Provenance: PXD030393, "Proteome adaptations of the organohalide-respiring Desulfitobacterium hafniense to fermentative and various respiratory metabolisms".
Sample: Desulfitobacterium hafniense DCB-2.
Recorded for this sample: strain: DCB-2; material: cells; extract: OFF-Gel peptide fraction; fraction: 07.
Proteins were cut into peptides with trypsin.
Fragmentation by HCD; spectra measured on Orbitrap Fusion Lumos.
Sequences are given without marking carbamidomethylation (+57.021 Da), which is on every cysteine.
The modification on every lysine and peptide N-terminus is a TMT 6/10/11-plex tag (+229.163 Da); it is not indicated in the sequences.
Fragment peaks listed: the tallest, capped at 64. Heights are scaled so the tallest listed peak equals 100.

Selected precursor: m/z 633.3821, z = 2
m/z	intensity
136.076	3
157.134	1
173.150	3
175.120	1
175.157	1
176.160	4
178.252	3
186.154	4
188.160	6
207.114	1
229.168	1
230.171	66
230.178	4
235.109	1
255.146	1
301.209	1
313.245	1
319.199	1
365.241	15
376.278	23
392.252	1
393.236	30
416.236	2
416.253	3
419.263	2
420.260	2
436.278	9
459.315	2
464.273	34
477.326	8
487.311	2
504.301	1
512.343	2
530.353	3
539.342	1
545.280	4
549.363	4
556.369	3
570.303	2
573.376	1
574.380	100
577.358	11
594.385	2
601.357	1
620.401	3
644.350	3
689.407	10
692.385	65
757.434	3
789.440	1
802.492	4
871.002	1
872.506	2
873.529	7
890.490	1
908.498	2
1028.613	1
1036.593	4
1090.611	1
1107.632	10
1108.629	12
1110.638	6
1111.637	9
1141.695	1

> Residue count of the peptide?
Peptide length = 7 residues.

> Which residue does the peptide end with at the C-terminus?
That is lysine (K).

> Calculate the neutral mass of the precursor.
1264.750 Da [(m/z − 1.00728) × 2].

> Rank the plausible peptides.
1. YAIDPTK	0.99

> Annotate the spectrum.
- 136.076: imm(Y)
- 230.171: cleaved tag
- 365.241: a1
- 376.278: y1
- 393.236: b1
- 436.278: a2
- 459.315: y2-18
- 464.273: b2
- 477.326: y2
- 549.363: a3
- 556.369: y3-18
- 574.380: y3
- 577.358: b3
- 689.407: y4
- 692.385: b4
- 789.440: b5
- 802.492: y5
- 873.529: y6
- 890.490: b6

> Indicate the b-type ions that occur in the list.
b1, b2, b3, b4, b5 and b6.